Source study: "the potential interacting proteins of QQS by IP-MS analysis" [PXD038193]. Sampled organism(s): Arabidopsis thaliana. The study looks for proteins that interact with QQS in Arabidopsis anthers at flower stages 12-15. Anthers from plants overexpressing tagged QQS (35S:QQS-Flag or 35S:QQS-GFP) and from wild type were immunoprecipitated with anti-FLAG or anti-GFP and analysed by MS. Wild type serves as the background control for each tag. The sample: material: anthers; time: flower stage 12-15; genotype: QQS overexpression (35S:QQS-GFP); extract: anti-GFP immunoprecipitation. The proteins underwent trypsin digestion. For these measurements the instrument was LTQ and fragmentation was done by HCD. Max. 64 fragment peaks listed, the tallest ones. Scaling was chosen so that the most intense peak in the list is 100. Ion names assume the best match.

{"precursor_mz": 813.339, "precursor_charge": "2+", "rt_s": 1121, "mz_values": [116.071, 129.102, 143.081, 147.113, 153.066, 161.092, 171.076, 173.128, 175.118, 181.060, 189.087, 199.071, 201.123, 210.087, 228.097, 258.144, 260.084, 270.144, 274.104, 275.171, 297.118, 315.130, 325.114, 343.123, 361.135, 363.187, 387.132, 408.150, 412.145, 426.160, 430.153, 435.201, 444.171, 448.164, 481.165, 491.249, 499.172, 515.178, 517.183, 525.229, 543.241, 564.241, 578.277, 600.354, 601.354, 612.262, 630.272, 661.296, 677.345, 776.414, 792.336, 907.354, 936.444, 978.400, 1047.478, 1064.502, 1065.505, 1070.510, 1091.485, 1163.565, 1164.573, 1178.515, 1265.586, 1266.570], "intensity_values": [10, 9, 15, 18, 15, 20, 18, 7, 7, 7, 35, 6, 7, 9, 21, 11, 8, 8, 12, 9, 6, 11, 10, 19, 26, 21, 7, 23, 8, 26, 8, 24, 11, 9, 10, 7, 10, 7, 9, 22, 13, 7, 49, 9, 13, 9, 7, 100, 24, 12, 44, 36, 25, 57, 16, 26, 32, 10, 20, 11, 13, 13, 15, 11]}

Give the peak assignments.
y1-H2O+	129.10
y1+	147.11
a2+	161.09
b2-H2O+	171.08
int. SL-CO	173.13
b2+	189.09
int. SL	201.12
b3-H2O+	228.10
y2-NH3+	258.14
int. TGD	274.10
y2+	275.17
b4-H2O+	343.12
b4+	361.14
int. PEC[Carbamidomethyl]	387.13
b5-H2O+	430.15
y3+	435.20
b5+	448.16
b6-H2O+	517.18
y4+	564.24
b7-H2O+	630.27
y5+	661.30
y6+	792.34
y7+	907.35
y8+	978.40
y9+	1091.49
y10+	1178.52

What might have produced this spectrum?
STGDSSLADMPEC[Carbamidomethyl]QK, probability 0.99

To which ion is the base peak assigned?
m/z 661.296 is y5+: the last 5 residues (PECQK), charge 1+.